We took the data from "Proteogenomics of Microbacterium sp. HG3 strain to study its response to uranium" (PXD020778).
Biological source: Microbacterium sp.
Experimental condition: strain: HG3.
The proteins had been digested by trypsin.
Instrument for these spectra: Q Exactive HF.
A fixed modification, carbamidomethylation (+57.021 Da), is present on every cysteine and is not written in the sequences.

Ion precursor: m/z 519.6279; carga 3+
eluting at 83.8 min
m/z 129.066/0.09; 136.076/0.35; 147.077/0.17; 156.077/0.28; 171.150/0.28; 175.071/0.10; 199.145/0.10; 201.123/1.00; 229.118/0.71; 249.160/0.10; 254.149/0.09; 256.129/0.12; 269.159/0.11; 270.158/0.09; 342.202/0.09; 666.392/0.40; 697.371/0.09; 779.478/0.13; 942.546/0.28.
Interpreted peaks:
136.076 → immonium Y
147.077 → a2
175.071 → b2
256.129 → b3-H2O
342.202 → internal VEL
666.392 → y5
697.371 → b12-NH3++
779.478 → y6
942.546 → y7
Peptide candidates:
1) SSVVELYISYLRK (confidence 90%)
Modifications: none; Molecular formula: C72H117N17O21; Cleavages seen: 4 of 12; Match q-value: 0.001